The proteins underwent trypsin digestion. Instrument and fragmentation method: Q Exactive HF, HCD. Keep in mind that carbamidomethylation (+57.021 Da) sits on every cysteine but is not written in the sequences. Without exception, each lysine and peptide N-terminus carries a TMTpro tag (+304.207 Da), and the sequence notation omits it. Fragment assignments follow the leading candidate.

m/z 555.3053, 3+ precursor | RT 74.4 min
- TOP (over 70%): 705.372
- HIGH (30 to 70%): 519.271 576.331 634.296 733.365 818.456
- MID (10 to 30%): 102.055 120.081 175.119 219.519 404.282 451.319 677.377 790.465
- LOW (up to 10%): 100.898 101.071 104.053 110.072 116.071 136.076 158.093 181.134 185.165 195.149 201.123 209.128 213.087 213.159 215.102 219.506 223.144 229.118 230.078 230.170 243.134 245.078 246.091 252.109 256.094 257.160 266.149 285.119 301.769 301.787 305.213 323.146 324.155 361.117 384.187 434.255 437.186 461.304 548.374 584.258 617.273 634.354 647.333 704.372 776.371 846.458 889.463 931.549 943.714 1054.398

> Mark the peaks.
imm. E at 102.06, imm. M at 104.05, y1-NH3 at 158.09, y1 at 175.12, internal LV-CO at 185.17, internal LV at 213.16, internal VD at 215.10, internal DGG at 230.08, internal EL at 243.13, internal DE at 245.08, internal GGM at 246.09, y2-NH3 at 257.16, cleaved tag at 305.21, internal DGGM at 361.12, b1 at 404.28, b2 at 461.30, y5 at 519.27, b3 at 576.33, y6-NH3 at 617.27, y6 at 634.30, a4 at 677.38, b4 at 705.37, y7 at 733.37, a5 at 790.47, b5 at 818.46, b6 at 931.55

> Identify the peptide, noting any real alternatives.
VGDELLVDGGMVR
Match probability: 99%
Next best: none

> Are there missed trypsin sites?
The peptide contains none.

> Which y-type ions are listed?
y1, y5, y6 and y7.

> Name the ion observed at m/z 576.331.
The ion observed at m/z 576.331 is b3. It represents the first 3 residues (VGD), charge 1+.

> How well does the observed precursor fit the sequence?
The m/z should be 555.3051 in theory, so the error is +0.3 ppm.